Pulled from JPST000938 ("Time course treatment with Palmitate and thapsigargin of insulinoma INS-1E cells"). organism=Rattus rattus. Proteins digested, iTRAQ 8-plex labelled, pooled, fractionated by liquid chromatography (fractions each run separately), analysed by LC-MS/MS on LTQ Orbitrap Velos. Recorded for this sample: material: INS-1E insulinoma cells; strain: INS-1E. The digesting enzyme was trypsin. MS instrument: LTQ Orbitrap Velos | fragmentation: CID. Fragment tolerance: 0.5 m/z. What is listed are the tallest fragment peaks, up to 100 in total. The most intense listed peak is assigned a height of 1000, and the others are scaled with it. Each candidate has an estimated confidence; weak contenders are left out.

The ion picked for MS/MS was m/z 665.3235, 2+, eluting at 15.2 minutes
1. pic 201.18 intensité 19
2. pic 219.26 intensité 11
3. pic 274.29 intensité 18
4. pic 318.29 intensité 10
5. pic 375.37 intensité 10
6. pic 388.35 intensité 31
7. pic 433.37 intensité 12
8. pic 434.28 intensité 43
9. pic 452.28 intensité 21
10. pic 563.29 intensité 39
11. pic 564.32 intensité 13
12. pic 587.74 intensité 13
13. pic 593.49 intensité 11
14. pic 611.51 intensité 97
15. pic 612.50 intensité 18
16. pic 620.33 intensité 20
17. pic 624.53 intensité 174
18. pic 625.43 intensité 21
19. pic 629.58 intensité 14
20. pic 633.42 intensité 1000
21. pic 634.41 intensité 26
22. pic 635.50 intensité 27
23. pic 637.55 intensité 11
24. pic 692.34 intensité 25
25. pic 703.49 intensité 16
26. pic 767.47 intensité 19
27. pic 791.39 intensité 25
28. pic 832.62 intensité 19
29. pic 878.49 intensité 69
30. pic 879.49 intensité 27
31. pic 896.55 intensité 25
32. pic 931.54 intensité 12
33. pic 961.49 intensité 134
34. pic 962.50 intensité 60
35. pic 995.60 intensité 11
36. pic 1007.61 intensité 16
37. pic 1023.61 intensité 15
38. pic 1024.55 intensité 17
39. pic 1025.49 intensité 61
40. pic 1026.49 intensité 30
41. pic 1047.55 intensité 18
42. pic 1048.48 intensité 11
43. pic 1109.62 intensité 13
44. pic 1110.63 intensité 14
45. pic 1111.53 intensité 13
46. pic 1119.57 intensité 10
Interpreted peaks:
| m/z | ion |
|---|---|
| 434.28 | y3 |
| 563.29 | y4 |
| 692.34 | y5 |
| 896.55 | b5 |
| 791.39 | y6 |
| 452.28 | b1 |
| 767.47 | b4 |
| 564.32 | y4+i |
Putative peptide: [+304.2054]-M[+15.9949]SVEEVC[+57.0215]R
Confidence: fairly high, 90%
Next best: none close
Modified residues: an iTRAQ 8-plex tag on the N-terminus, oxidation on M1 and carbamidomethylation on C7
Elemental formula: C46[13C]7H92N15[15N]O19S2
Calculated monoisotopic mass: 1328.6371 Da
Mass error: -3.5 ppm
Matched intensity: 9%
Cleavages seen: 5 of 7
Source protein: Sodium/potassium-transporting ATPase subunit alpha-3 (Atp1a3, P06687)
Location: 36-43
Measured neutral mass: 1328.632 Da